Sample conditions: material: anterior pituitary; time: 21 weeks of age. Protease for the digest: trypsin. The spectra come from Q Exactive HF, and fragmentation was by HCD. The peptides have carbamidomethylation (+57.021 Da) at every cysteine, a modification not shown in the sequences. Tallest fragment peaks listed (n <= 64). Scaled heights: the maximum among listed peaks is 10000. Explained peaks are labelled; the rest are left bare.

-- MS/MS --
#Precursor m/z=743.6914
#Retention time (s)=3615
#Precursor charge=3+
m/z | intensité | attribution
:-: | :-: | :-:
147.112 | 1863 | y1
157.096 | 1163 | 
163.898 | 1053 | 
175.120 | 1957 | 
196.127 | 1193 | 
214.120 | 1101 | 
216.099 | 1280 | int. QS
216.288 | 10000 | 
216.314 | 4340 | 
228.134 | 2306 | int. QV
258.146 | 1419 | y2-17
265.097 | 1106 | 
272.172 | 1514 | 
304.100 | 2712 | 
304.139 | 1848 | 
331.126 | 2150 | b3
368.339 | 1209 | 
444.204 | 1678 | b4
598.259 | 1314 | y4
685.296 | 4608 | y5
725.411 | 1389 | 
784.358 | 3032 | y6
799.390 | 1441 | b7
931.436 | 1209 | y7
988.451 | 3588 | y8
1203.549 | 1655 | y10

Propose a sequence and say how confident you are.
SDQLQQVVQSQGFVSYCQK (99%)

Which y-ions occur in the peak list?
y1, y4, y5, y6, y7, y8 and y10.

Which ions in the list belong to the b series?
b3, b4 and b7.

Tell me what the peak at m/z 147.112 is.
You are looking at y1 at m/z 147.112, which corresponds to the last residue (K), charge 1+.